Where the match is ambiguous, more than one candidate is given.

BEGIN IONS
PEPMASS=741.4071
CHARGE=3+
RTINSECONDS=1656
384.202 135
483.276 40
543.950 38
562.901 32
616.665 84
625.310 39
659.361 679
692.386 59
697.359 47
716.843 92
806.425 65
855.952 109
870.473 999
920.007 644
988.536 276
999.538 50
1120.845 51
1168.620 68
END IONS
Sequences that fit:
  FVHVGSAGVTRPERPGLDLSK, 60%
Measured neutral mass: 2221.199 Da
Identified fragments: 384.20 [b(3)] | 483.28 [b(4)] | 659.36 [y(19)^3] | 692.39 [y(20)^3] | 870.47 [y(17)^2] | 920.01 [y(18)^2] | 988.54 [y(19)^2]

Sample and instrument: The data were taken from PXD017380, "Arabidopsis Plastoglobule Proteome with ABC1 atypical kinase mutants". Species sampled: Arabidopsis thaliana. Sample details: strain: Col-0; time: 2.5 weeks growth; medium: soil, 16 hour photoperiod. Enzyme used for proteolysis: trypsin. The experiment used Q Exactive as its mass spectrometer.